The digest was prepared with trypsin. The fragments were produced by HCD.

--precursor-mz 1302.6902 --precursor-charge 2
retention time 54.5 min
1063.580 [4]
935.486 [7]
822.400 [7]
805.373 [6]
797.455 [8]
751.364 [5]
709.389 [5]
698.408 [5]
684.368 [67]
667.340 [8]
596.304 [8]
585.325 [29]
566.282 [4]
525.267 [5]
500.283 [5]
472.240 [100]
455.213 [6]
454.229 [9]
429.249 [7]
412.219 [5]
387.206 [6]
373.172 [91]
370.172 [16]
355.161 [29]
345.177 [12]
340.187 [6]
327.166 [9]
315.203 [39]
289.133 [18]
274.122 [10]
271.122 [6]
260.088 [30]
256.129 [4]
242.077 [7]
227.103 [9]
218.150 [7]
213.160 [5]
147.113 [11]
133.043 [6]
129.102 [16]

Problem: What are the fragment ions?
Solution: 129.102: y1-H2O; 133.043: Imm-C(cam); 147.113: y1; 213.160: internal IV; 218.150: y2; 227.103: internal PE; 242.077: b2-H2O; 256.129: internal PSA; 260.088: b2; 274.122: internal LC[Carbamidomethyl]; 289.133: internal C[Carbamidomethyl]K; 315.203: y3; 340.187: internal PEL; 345.177: a3; 355.161: b3-H2O; 370.172: internal PSAN; 373.172: b3; 387.206: internal LLC[Carbamidomethyl]; 412.219: y4-NH3; 429.249: y4; 454.229: b4-H2O; 472.240: b4; 500.283: y5; 525.267: internal PELNA; 566.282: internal PEPEL; 585.325: b5; 596.304: internal PELNAA; 667.340: y7-NH3; 684.368: y7; 698.408: b6; 797.455: y8

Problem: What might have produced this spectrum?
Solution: [Carbamyl]-DTIVLLC[Carbamidomethyl]KPEPELNAAIPSANPAK
Chance of being right: 99%

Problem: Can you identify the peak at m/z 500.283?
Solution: The ion observed at m/z 500.283 is y5. It represents the last 5 residues (ANPAK), charge 1+.

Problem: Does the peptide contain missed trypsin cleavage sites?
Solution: It has none.

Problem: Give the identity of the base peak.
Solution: m/z 472.240 = b4; the first 4 residues (DTIV), charge 1+.

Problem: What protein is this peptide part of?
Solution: Programmed cell death 6-interacting protein (PDCD6IP, Q8WUM4), residues 518 to 541.